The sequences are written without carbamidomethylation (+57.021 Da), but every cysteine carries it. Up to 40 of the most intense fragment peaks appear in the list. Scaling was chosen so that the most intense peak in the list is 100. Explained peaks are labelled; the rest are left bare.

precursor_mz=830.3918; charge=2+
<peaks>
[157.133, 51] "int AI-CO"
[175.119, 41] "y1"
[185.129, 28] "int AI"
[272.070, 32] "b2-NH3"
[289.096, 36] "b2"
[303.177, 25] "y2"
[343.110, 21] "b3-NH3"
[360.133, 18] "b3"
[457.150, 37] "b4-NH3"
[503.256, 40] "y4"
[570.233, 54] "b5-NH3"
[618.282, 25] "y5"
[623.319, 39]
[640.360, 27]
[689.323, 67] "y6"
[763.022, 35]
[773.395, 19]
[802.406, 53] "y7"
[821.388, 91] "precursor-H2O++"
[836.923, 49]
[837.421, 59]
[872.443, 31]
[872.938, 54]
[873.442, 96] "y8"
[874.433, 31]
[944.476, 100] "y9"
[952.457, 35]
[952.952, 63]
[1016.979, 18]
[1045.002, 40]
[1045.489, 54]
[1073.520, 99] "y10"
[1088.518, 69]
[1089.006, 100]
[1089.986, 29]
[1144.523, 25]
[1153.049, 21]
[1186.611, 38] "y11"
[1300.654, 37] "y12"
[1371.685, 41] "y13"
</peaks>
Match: QCANLQ[Deamidated]AAIADAEQR, 0.99
Elemental formula: C66H110N22O26S
Precursor mass error: +0.5 ppm
Matched intensity: 56%
Bond coverage: 12 of 14
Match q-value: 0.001

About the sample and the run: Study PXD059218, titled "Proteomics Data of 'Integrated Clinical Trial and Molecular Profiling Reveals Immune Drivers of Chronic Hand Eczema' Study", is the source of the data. Biological source: Homo sapiens. 4-mm lesional hand skin biopsies (or serum); trypsin digestion; label-free shotgun LC-MS/MS on an Orbitrap Exploris 480. Recorded for this sample: material: skin. The digesting enzyme was trypsin. Recorded with HCD fragmentation (instrument: Orbitrap Exploris 480).